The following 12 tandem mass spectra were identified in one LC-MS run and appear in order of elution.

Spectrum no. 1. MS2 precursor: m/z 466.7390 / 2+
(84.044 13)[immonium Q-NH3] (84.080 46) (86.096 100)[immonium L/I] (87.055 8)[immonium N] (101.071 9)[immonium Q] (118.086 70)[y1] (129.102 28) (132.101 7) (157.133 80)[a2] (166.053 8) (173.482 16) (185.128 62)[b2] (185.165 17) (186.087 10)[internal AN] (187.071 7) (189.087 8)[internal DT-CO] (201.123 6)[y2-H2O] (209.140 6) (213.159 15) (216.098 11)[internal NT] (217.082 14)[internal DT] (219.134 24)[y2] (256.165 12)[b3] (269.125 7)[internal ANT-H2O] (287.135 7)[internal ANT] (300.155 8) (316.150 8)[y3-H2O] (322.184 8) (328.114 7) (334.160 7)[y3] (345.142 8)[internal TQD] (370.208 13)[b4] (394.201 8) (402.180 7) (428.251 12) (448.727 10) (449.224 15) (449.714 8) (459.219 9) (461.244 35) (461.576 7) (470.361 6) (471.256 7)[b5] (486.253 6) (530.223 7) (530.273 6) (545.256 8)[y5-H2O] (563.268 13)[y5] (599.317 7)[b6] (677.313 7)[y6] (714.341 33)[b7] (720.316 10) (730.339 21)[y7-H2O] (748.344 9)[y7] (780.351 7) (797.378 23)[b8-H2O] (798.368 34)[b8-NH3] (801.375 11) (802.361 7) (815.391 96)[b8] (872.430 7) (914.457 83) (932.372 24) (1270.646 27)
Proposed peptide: ALANTQDTV (prob. 99%)

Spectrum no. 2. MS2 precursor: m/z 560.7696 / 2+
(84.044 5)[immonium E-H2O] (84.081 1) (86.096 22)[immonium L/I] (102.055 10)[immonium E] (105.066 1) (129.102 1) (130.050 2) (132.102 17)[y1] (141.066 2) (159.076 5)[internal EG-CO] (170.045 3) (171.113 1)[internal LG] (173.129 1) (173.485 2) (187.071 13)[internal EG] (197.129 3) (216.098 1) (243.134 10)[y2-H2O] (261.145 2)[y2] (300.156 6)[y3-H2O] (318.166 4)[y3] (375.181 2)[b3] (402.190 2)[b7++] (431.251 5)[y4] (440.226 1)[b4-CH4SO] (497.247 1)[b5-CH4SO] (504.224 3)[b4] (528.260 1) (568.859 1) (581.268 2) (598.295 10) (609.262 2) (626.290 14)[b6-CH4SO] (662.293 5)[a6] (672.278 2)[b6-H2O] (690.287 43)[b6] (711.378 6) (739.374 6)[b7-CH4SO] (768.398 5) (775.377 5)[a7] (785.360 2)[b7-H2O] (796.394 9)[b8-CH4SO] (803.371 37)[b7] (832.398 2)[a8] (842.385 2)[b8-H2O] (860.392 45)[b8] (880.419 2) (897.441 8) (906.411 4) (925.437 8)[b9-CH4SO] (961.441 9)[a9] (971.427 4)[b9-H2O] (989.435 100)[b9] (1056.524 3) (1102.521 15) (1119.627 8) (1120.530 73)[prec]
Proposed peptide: RAM(+15.99)EGELGEL (prob. 99%)

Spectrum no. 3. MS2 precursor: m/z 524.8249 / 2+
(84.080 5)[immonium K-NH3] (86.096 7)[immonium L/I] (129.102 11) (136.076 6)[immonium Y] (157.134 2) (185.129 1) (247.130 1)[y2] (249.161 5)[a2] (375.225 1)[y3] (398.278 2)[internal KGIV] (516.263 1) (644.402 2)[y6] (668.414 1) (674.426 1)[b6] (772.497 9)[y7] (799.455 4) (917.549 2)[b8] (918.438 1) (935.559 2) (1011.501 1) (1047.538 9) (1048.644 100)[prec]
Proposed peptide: YIKGIVKDI (prob. 99%)

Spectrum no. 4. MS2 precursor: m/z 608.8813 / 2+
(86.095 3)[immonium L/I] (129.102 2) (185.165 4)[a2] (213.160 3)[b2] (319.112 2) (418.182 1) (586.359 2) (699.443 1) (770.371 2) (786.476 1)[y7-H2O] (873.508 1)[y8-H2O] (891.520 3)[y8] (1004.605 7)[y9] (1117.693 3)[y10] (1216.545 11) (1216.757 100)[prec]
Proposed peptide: VLLSEKKISSI (prob. 85%)

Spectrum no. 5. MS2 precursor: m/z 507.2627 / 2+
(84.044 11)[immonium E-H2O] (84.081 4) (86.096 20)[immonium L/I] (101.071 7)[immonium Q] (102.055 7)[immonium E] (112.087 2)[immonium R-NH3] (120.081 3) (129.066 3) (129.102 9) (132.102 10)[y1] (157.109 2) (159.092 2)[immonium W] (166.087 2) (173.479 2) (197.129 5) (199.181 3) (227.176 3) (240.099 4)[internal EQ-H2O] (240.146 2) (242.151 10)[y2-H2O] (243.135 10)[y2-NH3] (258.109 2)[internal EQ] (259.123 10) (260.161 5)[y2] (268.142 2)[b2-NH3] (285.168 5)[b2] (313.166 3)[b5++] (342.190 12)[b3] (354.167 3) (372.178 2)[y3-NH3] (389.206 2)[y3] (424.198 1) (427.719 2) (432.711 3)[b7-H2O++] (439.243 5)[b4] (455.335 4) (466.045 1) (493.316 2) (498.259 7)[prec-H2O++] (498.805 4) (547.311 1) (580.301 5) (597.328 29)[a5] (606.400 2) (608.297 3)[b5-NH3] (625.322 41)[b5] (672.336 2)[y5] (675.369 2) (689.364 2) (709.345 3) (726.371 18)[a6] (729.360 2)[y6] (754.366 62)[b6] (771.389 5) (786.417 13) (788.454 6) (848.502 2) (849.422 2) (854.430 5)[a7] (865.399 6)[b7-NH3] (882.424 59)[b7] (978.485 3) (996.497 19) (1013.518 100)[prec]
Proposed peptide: RQGPWEQL (prob. 99%)

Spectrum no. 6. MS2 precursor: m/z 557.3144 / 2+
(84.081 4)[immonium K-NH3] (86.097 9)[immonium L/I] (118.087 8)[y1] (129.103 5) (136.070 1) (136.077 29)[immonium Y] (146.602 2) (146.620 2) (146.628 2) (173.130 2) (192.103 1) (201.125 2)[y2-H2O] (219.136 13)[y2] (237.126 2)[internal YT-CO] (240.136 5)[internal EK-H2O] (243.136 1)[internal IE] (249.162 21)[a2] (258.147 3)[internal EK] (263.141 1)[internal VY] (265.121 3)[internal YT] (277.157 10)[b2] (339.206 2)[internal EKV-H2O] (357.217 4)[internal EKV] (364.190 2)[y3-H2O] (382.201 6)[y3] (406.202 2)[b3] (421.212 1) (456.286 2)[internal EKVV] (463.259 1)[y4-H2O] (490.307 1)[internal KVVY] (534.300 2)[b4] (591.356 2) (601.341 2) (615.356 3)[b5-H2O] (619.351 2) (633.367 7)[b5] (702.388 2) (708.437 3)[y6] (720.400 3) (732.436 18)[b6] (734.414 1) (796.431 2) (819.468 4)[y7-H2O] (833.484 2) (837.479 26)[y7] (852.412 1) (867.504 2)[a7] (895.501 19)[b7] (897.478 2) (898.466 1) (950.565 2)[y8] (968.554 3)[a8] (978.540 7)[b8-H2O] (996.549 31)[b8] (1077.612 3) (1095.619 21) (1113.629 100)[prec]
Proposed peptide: YIEKVVYTV (prob. 99%)

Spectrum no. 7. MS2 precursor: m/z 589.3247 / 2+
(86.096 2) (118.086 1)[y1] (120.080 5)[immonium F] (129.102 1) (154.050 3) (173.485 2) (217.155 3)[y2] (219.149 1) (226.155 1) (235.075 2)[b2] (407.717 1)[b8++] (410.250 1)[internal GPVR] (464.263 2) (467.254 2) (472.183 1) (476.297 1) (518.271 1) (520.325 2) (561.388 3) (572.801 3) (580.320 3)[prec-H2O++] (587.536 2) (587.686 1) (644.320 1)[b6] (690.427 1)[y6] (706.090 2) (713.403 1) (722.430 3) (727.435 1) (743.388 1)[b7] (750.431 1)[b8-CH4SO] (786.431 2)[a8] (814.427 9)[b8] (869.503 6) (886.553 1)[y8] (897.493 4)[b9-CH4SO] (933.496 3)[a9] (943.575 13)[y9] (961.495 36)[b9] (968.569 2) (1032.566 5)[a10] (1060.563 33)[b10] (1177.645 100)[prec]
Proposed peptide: SM(+15.99)GPVRVAFVV (prob. 99%)

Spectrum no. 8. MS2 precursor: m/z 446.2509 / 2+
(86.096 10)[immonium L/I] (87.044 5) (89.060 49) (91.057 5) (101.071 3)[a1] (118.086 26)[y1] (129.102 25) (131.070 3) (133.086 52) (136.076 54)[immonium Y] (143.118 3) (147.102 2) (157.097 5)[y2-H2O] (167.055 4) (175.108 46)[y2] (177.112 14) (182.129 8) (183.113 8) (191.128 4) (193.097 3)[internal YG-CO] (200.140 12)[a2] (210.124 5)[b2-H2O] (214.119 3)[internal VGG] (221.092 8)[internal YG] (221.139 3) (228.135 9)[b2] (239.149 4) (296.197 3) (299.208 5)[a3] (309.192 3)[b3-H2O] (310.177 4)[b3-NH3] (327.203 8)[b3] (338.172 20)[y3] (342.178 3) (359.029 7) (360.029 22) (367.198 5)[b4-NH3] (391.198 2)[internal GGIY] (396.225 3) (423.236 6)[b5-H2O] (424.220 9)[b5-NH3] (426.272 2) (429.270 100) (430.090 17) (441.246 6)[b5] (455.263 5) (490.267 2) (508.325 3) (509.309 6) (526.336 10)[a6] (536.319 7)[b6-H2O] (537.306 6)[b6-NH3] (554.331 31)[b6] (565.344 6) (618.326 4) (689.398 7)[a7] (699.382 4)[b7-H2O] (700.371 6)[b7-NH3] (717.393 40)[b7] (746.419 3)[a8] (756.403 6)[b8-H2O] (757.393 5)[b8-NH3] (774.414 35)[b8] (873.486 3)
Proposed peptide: QVVGGIYGV (prob. 99%)

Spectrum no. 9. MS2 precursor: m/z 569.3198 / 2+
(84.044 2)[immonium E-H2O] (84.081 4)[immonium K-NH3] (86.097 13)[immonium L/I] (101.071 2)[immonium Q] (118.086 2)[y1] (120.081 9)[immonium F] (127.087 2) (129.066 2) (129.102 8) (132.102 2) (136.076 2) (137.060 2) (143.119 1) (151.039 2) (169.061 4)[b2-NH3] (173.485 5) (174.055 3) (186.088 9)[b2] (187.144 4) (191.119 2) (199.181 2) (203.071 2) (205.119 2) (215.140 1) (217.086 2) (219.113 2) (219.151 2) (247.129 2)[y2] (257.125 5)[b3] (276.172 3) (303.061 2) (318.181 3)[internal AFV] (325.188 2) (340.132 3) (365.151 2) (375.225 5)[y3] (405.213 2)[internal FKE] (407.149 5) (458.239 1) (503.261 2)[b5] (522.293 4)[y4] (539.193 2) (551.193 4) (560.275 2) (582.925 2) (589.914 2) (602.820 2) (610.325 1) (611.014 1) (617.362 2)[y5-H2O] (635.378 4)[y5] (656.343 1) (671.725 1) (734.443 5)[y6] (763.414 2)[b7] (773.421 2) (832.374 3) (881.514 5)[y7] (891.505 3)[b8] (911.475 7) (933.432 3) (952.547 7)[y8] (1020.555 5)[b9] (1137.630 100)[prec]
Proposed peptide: GQAFVIFKEV (prob. 99%)

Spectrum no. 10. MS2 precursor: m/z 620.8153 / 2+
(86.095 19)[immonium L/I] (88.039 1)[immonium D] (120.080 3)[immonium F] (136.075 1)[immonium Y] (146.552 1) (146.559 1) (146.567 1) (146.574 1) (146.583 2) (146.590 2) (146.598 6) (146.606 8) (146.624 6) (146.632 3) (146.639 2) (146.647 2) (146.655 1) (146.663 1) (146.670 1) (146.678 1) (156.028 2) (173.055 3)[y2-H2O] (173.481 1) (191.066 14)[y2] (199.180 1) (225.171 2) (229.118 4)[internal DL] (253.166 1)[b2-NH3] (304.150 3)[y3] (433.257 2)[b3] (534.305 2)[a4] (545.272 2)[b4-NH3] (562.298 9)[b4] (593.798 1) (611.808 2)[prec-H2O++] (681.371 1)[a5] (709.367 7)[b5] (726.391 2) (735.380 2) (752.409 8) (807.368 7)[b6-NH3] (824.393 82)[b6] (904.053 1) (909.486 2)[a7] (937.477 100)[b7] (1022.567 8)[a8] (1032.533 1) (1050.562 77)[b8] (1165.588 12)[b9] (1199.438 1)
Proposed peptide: RLYEFDLIDG (prob. 99%)

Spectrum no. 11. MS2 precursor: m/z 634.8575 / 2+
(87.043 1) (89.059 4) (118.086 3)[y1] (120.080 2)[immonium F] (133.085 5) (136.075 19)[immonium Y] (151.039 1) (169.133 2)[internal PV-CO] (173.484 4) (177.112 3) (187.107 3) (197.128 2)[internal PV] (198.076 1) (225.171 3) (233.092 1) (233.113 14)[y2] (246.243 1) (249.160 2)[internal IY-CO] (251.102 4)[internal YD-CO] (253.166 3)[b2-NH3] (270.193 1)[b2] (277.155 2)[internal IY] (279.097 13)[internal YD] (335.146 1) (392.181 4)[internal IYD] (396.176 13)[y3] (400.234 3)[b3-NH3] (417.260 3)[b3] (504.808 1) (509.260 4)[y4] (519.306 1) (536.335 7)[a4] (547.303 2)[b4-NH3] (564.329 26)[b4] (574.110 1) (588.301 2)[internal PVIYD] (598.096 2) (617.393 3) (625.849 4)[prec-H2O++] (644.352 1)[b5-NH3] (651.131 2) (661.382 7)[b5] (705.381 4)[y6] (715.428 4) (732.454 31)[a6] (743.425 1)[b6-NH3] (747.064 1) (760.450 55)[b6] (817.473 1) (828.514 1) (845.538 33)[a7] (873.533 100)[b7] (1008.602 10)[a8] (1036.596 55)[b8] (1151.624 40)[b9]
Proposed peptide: RLFFPVIYDV (prob. 99%)

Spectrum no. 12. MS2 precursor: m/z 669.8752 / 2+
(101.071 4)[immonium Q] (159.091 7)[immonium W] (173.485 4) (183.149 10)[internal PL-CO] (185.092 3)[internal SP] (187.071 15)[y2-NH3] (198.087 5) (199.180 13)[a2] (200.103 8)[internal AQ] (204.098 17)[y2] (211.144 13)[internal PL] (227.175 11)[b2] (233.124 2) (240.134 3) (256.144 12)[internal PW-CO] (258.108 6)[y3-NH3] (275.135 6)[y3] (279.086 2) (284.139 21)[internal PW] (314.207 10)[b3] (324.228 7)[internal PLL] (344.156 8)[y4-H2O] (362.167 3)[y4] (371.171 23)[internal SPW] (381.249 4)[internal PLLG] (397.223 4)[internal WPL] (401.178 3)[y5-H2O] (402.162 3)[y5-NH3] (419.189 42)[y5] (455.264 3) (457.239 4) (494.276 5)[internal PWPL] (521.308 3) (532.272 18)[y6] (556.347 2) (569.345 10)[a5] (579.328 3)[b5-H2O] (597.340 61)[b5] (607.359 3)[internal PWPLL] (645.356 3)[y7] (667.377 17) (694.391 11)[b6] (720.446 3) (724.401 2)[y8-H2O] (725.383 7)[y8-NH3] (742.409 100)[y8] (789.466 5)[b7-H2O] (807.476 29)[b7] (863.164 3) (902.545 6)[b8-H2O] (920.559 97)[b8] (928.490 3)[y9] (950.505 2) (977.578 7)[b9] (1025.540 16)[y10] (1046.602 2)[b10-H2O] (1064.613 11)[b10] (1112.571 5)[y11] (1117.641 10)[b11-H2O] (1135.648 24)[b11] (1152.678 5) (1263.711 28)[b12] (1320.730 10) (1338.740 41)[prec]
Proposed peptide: LLSPWPLLGSAQG (prob. 99%)

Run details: The sample material stems from Homo sapiens. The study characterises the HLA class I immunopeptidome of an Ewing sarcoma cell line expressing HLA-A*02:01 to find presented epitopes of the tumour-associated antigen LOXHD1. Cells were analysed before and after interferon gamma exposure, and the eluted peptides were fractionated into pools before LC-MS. No enzymatic digestion preceded the measurement of these peptides. Spectra from Orbitrap Fusion.